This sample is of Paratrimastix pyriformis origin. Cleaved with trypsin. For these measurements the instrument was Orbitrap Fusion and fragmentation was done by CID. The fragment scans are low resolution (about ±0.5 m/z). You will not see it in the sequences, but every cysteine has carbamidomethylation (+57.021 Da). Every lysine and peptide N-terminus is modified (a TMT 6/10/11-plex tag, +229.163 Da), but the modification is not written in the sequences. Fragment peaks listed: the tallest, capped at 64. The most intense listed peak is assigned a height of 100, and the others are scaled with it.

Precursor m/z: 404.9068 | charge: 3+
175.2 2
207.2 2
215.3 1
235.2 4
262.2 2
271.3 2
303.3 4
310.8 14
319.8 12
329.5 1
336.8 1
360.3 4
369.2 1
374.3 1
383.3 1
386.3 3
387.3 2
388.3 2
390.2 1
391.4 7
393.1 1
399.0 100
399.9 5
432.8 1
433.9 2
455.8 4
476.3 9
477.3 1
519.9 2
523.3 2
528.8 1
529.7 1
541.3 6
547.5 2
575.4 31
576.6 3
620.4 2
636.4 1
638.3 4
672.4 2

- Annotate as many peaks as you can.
  y3 +AGR 303.3, y5 +HT 541.3, y6 +P 638.3, y6++ 319.8, b2 +VF 476.3, b3 +V 575.4, b6++ +PHT 455.8, y5-H2O 523.3, y6-H2O 620.4, y6-H2O++ 310.8, y7-H2O++ 360.3, precursor-H2O+++ 399.0, b2 isotope 477.3, b3 isotope 576.6

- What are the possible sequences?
  VFVPHTAGR, 0.99

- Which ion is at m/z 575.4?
  Identity of m/z 575.4: b3 - the first 3 residues (VFV), charge 1+.